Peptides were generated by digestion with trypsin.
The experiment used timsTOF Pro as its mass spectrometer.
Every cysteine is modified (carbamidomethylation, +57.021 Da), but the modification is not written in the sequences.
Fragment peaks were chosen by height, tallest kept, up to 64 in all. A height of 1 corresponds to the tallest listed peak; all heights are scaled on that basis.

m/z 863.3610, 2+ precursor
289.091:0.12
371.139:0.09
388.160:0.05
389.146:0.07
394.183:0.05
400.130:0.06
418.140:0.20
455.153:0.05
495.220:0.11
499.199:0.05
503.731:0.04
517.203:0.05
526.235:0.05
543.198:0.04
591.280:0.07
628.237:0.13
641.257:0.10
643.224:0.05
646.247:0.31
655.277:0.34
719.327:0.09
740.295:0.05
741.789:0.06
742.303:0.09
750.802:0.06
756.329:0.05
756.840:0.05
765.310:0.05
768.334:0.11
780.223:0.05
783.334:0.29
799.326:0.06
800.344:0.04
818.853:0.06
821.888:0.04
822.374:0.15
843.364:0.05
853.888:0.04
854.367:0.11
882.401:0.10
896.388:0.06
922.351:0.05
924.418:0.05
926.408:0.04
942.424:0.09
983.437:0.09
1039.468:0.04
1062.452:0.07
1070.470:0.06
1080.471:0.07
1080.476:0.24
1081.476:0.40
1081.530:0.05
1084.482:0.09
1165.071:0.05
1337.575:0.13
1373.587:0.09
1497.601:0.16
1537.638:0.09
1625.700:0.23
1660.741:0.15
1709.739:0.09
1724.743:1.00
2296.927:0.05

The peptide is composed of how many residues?
14 residues long.

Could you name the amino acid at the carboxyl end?
Lysine, K.

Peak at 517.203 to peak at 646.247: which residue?
Gap: 129.044 | Match: glutamate (E) | Residue mass: 129.043

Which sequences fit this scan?
EVCQEPSQSWTCSK - 99%

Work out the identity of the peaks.
646.247 [b5], 1080.476 [y9], 418.140 [internal CQE], 1497.601 [y12], 628.237 [b5-H2O], 1337.575 [y11], 495.220 [y4], 768.334 [y6], 854.367 [precursor-H2O++], 371.139 [b3-H2O], 1062.452 [y9-H2O], 389.146 [b3], 896.388 [y7], 499.199 [b4-H2O], 517.203 [b4], 388.160 [internal VCQ], 740.295 [y12-H2O++]

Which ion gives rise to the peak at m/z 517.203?
The identity of the m/z 517.203 peak is b4: the first 4 residues (EVCQ), charge 1+.

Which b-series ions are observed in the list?
b3, b4 and b5.

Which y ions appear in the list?
y4, y6, y7, y9, y11 and y12.

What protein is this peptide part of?
Venom phosphodiesterase 2-like isoform X1 (LOC113063407, A0A6P6LYJ7, Carassius auratus), residues 128 to 141.